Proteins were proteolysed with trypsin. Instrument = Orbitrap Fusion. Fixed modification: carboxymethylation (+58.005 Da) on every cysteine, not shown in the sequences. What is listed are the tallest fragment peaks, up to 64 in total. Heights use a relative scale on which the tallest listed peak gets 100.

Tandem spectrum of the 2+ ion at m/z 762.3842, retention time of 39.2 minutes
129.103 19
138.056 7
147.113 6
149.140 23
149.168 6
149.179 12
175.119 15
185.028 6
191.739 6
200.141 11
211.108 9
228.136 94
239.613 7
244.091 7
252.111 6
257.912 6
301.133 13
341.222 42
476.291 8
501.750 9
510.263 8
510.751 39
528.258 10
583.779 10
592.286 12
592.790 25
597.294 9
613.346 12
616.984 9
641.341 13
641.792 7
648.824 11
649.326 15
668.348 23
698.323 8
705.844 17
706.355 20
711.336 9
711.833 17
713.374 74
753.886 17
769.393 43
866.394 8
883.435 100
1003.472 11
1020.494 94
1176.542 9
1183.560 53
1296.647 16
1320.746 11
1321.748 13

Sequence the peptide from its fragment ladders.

The neutral mass calculated from the precursor m/z 762.3842 and charge 2+ is 1522.754 Da.

y series, reading in from the C-terminus, initial value water plus a proton (19.018):
y1 175.119: +156.101 = R
y ion 510.263: +335.144 = a gap of unknown composition
y ion 597.294: +87.031 = S
y ion 668.348: +71.054 = A
y ion 769.393: +101.045 = T
y ion 883.435: +114.042 = N
y ion 1020.494: +137.059 = H
y ion 1183.560: +163.066 = Y
y ion 1296.647: +113.087 = L/I
Gap from the last y ion to MH+: 227.11 = a mass that would fit L/I + N, or Q + V

b ladder (N-terminus first), start = proton (1.007):
b2 228.136: +227.129 = a mass that would fit A + R, or L/I + N, or Q + V
b3 341.222: +113.086 = L/I
b5 641.341: +300.119 = a mass that would fit H + Y, or N + W

Sequence with mass gaps: [227.129]LYHNTAS[335.144]R. Leu and Ile weigh the same, so both are written L.

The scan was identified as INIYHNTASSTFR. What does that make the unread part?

227.129 Da is IN, whose residues add up to 227.127.
335.144 Da is STF, whose residues add up to 335.148.
Peptide mass: 1522.753 Da (calculated).

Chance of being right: 0.99
Peak assignments: y1 175.119, y4 510.263, y5 597.294, y6 668.348, y7 769.393, y8 883.435, y9 1020.494, y9²⁺ 510.751, y10 1183.560, y10²⁺ 592.286, y11 1296.647, y11²⁺ 648.824, y12²⁺ 705.844, b2 228.136, b3 341.222, b5 641.341, y8-NH3 866.394, y9-NH3 1003.472, y9-H2O²⁺ 501.750, y10-NH3²⁺ 583.779, b2-NH3 211.108, b11-H2O²⁺ 592.790, a2 200.141, a5 613.346, parent-NH3²⁺ 753.886, internal HN 252.111, internal YH 301.133, internal NIYH 528.258, y11²⁺ isotope 649.326